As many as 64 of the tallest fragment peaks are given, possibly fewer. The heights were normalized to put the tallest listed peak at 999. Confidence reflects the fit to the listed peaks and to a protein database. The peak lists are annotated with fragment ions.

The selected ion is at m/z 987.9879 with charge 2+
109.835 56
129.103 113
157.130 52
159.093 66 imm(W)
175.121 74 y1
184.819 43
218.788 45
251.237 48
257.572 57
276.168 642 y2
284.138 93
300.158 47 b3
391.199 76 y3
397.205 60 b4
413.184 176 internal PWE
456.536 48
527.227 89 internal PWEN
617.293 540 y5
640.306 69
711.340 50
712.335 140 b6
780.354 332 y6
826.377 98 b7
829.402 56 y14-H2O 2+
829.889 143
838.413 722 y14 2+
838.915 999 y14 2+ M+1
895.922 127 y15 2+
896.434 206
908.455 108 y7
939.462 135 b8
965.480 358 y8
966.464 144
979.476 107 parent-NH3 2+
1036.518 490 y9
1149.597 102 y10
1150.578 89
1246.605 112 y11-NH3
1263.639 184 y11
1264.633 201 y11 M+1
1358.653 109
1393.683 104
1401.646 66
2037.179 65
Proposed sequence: IADPWENIAGKYPEDTR
Posterior probability: 99%
Modifications: none | Chemical formula: C88H131N23O29 | Calculated monoisotopic mass: 1973.9483 Da | Share of listed intensity explained: 79% | Protein match: Small ribosomal subunit protein bS1 (C3Y92_01540, A0A4P6HG13) | Residues whose order the peaks leave open: I1-A2, W5-E6, P13-E14

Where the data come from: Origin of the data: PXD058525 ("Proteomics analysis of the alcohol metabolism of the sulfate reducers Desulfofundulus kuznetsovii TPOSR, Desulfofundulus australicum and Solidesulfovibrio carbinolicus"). Recorded for this sample: material: cells; genotype: wild type; treatment: electron donor: ethanol; dose: 20 mM; medium: sulfate basal medium with cobalt and vitamin B12; time: mid-exponential phase. Protein digestion was performed with trypsin. Instrument: Orbitrap Exploris 480, HCD.